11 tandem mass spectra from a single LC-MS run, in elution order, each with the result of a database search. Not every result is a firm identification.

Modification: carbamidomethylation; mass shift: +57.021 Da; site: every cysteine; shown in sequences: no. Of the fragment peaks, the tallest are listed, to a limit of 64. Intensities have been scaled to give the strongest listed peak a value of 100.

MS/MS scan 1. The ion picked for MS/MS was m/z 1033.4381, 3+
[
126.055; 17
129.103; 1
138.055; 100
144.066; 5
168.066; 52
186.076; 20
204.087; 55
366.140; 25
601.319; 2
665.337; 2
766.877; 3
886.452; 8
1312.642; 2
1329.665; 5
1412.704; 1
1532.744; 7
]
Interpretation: no peptide assigned
Measured neutral mass: 3097.292 Da

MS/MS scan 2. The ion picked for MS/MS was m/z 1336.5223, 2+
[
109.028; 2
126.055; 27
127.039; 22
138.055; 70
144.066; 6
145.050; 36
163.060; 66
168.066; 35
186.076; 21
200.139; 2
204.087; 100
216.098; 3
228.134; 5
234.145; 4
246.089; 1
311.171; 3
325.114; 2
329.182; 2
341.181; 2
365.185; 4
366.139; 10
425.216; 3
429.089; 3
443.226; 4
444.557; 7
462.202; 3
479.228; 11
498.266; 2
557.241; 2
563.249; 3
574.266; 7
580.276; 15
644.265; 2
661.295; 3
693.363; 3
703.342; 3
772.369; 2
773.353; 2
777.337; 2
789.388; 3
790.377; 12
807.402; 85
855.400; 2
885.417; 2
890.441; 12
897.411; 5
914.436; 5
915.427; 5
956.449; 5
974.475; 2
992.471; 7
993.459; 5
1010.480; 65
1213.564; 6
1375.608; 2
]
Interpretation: NLTNMSK and an N-glycan of composition HexNAc2Hex9 (+1864.634 Da), position not fixed by the fragments
Probability: 90%
Next best: nothing close
Measured neutral mass: 2671.030 Da
Explained peaks:
* 234.15 = y2
* 365.19 = y3
* 479.23 = y4
* 580.28 = y5
* 693.36 = y6
* 228.13 = b2
* 329.18 = b3
* 443.23 = b4
* 574.27 = b5
* 661.30 = b6
* 462.20 = y4-NH3
* 563.25 = y5-NH3
* 311.17 = b3-H2O
* 425.22 = b4-H2O
* 557.24 = b5-NH3
* 644.27 = b6-NH3
* 200.14 = a2
* 138.06 = oxonium HexNAc fragment
* 144.07 = oxonium HexNAc fragment
* 168.07 = oxonium HexNAc-2H2O
* 186.08 = oxonium HexNAc-H2O
* 204.09 = oxonium HexNAc
* 366.14 = oxonium HexHexNAc
* 807.40 = Y0
* 1010.48 = Y1
* 1213.56 = Y2
* 1375.61 = Y3
* 216.10 = internal TN
* 246.09 = internal NM

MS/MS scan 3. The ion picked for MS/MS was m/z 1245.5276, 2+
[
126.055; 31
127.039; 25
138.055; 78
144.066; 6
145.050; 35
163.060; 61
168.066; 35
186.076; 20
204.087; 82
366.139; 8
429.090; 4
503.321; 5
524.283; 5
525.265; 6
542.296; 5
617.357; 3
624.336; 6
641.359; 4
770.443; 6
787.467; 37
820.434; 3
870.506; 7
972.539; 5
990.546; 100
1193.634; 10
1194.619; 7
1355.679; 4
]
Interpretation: AVN[Glycan:HexNAc2Hex8]GSLVK
Probability: 90%
Next best: nothing close
Intensity explained: 69% | Protein match: Complement component C8 beta chain (C8b, Q8BH35) | Taxon: Mus musculus | Measured neutral mass: 2489.041 Da
Explained peaks:
* 503.32 = y5
* 617.36 = y6
* 542.30 = b6
* 641.36 = b7
* 524.28 = b6-H2O
* 525.27 = b6-NH3
* 624.34 = b7-NH3
* 138.06 = oxonium HexNAc fragment
* 144.07 = oxonium HexNAc fragment
* 168.07 = oxonium HexNAc-2H2O
* 186.08 = oxonium HexNAc-H2O
* 204.09 = oxonium HexNAc
* 366.14 = oxonium HexHexNAc
* 787.47 = Y0
* 990.55 = Y1
* 1193.63 = Y2
* 1355.68 = Y3

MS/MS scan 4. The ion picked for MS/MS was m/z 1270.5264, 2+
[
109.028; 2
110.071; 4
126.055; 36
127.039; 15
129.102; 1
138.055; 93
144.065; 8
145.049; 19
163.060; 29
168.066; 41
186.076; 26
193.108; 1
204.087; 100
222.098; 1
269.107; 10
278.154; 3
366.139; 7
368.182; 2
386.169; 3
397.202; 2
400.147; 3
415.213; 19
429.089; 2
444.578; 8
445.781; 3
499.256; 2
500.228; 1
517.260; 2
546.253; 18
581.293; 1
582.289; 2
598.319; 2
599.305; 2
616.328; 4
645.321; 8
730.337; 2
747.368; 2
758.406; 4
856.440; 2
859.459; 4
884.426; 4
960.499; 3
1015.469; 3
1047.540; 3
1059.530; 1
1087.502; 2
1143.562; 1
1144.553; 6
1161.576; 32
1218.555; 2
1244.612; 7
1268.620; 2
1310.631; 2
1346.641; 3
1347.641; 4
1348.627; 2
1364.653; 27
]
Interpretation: N[Glycan:HexNAc2Hex6]STTLVMHMK
Probability: 90%
Next best: nothing close
Intensity explained: 74% | Protein match: Prolow-density lipoprotein receptor-related protein 1 (Lrp1, Q91ZX7) | Taxon: Mus musculus | Measured neutral mass: 2539.038 Da
Explained peaks:
* 278.15 = y2
* 415.21 = y3
* 546.25 = y4
* 645.32 = y5
* 758.41 = y6
* 859.46 = y7
* 960.50 = y8
* 1047.54 = y9
* 517.26 = b5
* 616.33 = b6
* 747.37 = b7
* 884.43 = b8
* 1015.47 = b9
* 129.10 = y1-H2O
* 397.20 = y3-H2O
* 386.17 = b4-H2O
* 499.26 = b5-H2O
* 598.32 = b6-H2O
* 599.31 = b6-NH3
* 730.34 = b7-NH3
* 856.44 = a8
* 138.06 = oxonium HexNAc fragment
* 144.07 = oxonium HexNAc fragment
* 168.07 = oxonium HexNAc-2H2O
* 186.08 = oxonium HexNAc-H2O
* 204.09 = oxonium HexNAc
* 366.14 = oxonium HexHexNAc
* 581.29 = Y0^2+
* 1161.58 = Y0
* 1364.65 = Y1
* 269.11 = internal MH
* 400.15 = internal MHM
* 110.07 = Imm-H

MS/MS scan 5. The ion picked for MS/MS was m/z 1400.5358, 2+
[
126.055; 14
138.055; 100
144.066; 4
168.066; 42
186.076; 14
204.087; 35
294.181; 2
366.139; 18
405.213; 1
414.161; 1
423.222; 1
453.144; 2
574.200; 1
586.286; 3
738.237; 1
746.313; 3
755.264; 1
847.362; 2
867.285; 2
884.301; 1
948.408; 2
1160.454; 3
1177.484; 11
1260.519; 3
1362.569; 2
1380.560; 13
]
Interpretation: DN[Glycan:HexNAc4Hex5]TTCYEFK
Probability: 90%
Next best: nothing close
Intensity explained: 92% | Protein match: Prolow-density lipoprotein receptor-related protein 1 (Lrp1, Q91ZX7) | Taxon: Mus musculus | Measured neutral mass: 2799.057 Da
Explained peaks:
* 294.18 = y2
* 423.22 = y3
* 586.29 = y4
* 746.31 = y5
* 847.36 = y6
* 948.41 = y7
* 755.26 = b6
* 884.30 = b7
* 405.21 = y3-H2O
* 414.16 = b4-H2O
* 738.24 = b6-NH3
* 867.29 = b7-NH3
* 138.06 = oxonium HexNAc fragment
* 144.07 = oxonium HexNAc fragment
* 168.07 = oxonium HexNAc-2H2O
* 186.08 = oxonium HexNAc-H2O
* 204.09 = oxonium HexNAc
* 366.14 = oxonium HexHexNAc
* 1177.48 = Y0
* 1380.56 = Y1
* 453.14 = internal CYE

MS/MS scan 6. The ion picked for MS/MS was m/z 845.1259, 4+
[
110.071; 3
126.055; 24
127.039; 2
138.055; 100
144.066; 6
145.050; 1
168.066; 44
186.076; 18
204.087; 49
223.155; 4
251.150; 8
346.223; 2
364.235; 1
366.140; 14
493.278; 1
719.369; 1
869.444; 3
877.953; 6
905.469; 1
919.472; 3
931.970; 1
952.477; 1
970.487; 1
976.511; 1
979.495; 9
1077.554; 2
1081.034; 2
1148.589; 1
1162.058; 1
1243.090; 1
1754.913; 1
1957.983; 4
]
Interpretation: HLLEN[Glycan:HexNAc4Hex5]ATASVSEAERK
Probability: 90%
Next best: nothing close
Intensity explained: 89% | Protein match: Endothelin-converting enzyme 1 (Ece1, Q4PZA2) | Taxon: Mus musculus | Measured neutral mass: 3376.474 Da
Explained peaks:
* 719.37 = y6
* 905.47 = y8
* 976.51 = y9
* 1077.55 = y10
* 1148.59 = y11
* 251.15 = b2
* 364.24 = b3
* 493.28 = b4
* 346.22 = b3-H2O
* 919.47 = b9-H2O
* 223.16 = a2
* 138.06 = oxonium HexNAc fragment
* 144.07 = oxonium HexNAc fragment
* 168.07 = oxonium HexNAc-2H2O
* 186.08 = oxonium HexNAc-H2O
* 204.09 = oxonium HexNAc
* 366.14 = oxonium HexHexNAc
* 877.95 = Y0^2+
* 979.50 = Y1^2+
* 1081.03 = Y2^2+
* 1162.06 = Y3^2+
* 1243.09 = Y4^2+
* 1754.91 = Y0
* 1957.98 = Y1
* 110.07 = Imm-H

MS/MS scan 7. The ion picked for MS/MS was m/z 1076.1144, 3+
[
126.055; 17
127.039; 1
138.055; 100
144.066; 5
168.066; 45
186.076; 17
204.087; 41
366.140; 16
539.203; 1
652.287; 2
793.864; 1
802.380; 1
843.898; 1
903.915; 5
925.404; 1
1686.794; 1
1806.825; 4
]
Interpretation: GPCSHLCLINYN[Glycan:HexNAc4Hex5]R
Probability: 90%
Next best: nothing close
Intensity explained: 92% | Protein match: Prolow-density lipoprotein receptor-related protein 1 (Lrp1, Q91ZX7) | Taxon: Mus musculus | Measured neutral mass: 3225.321 Da
Explained peaks:
* 539.20 = b5
* 652.29 = b6
* 925.40 = b8
* 138.06 = oxonium HexNAc fragment
* 144.07 = oxonium HexNAc fragment
* 168.07 = oxonium HexNAc-2H2O
* 186.08 = oxonium HexNAc-H2O
* 204.09 = oxonium HexNAc
* 366.14 = oxonium HexHexNAc
* 802.38 = Y0^2+
* 903.92 = Y1^2+
* 1806.83 = Y1

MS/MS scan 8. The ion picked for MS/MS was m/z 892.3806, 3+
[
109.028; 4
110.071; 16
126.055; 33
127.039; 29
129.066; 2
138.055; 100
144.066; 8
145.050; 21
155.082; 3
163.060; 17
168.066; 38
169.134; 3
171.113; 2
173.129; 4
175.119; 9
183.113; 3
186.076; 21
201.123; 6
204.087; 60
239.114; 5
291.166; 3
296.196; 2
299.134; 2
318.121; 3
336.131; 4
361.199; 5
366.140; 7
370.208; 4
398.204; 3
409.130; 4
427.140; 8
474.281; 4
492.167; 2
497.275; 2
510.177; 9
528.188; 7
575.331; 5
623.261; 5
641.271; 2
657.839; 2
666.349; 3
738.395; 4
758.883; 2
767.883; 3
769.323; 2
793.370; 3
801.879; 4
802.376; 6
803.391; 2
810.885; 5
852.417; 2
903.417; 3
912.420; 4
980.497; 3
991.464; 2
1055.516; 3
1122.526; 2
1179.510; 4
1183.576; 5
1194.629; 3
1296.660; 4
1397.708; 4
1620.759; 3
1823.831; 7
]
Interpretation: ECHTIQN[Glycan:HexNAc2Hex4]YTLWR
Probability: 90%
Next best: nothing close
Intensity explained: 63% | Protein match: Cathepsin Z (Ctsz, Q9WUU7) | Taxon: Mus musculus | Measured neutral mass: 2674.120 Da
Explained peaks:
* 175.12 = y1
* 361.20 = y2
* 474.28 = y3
* 575.33 = y4
* 738.40 = y5
* 980.50 = y7
* 1194.63 = y9
* 666.35 = y10^2+
* 427.14 = b3
* 641.27 = b5
* 769.32 = b6
* 657.84 = y10-NH3^2+
* 409.13 = b3-H2O
* 510.18 = b4-H2O
* 623.26 = b5-H2O
* 138.06 = oxonium HexNAc fragment
* 144.07 = oxonium HexNAc fragment
* 168.07 = oxonium HexNAc-2H2O
* 186.08 = oxonium HexNAc-H2O
* 204.09 = oxonium HexNAc
* 366.14 = oxonium HexHexNAc
* 528.19 = oxonium Hex2HexNAc
* 810.89 = Y0^2+
* 912.42 = Y1^2+
* 1620.76 = Y0
* 1823.83 = Y1
* 239.11 = internal HT
* 110.07 = Imm-H

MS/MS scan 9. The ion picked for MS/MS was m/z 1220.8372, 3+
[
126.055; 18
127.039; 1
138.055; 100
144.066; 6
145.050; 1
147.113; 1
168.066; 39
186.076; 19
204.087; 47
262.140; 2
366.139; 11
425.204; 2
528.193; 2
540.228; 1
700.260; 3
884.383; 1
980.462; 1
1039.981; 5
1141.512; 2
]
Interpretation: RIQN[Glycan:HexNAc4Hex6]YSVMAICDYDK
Probability: 90%
Next best: nothing close
Intensity explained: 92% | Protein match: Dipeptidyl peptidase 4 (Dpp4, P28843) | Taxon: Mus musculus | Measured neutral mass: 3659.490 Da
Explained peaks:
* 147.11 = y1
* 262.14 = y2
* 425.20 = y3
* 540.23 = y4
* 700.26 = y5
* 884.38 = y7
* 138.06 = oxonium HexNAc fragment
* 144.07 = oxonium HexNAc fragment
* 168.07 = oxonium HexNAc-2H2O
* 186.08 = oxonium HexNAc-H2O
* 204.09 = oxonium HexNAc
* 366.14 = oxonium HexHexNAc
* 528.19 = oxonium Hex2HexNAc
* 1039.98 = Y1^2+
* 1141.51 = Y2^2+

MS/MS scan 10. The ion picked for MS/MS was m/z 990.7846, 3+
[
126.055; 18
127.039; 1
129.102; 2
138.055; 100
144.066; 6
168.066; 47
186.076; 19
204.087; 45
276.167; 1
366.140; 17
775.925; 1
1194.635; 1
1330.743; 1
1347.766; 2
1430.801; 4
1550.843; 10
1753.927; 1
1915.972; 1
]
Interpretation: unidentified
Measured neutral mass: 2969.332 Da

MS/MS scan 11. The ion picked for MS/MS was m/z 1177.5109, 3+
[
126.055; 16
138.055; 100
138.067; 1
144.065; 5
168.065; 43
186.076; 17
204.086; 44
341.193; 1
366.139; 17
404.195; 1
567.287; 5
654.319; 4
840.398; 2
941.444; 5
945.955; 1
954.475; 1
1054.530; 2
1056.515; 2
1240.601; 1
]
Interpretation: no peptide assigned
Measured neutral mass: 3529.511 Da

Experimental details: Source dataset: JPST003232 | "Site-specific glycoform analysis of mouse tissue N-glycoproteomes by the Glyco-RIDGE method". The sample material stems from Mus musculus. Conditions of this sample: material: liver. Protease for the digest: trypsin. Acquisition was done on LTQ Orbitrap Velos.